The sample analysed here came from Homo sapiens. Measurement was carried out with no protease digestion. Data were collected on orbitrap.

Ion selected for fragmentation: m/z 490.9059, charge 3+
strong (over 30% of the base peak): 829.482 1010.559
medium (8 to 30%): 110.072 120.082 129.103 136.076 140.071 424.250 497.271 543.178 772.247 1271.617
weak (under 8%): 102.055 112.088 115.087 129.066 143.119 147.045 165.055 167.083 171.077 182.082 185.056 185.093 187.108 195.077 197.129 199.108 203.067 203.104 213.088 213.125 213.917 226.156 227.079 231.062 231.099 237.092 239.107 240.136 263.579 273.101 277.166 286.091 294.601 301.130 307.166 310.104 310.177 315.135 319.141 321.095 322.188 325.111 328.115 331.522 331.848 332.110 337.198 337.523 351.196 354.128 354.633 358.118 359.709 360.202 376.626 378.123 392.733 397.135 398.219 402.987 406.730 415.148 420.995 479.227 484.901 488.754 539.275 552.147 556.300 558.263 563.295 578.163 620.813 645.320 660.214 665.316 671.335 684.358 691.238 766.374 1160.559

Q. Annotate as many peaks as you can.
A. 182.082: y1 +Y, 310.177: y2 +K, 1010.559: y7, 563.295: y8++ +D, 620.813: y9++ +D, 671.335: y10++ +T, 231.099: b2 +ET, 645.320: b10++, 497.271: y7-NH3++, 213.088: b2-H2O, 328.115: b3-H2O, 1271.617: b10-H2O, 102.055: a1, 203.104: a2, 484.901: prec-H2O+++, 332.110: internal TDD, 829.482: internal PRRYQK, 112.088: imm R-NH3, 136.076: imm Y

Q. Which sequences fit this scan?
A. ETDDPRRYQKY (prob. 99%)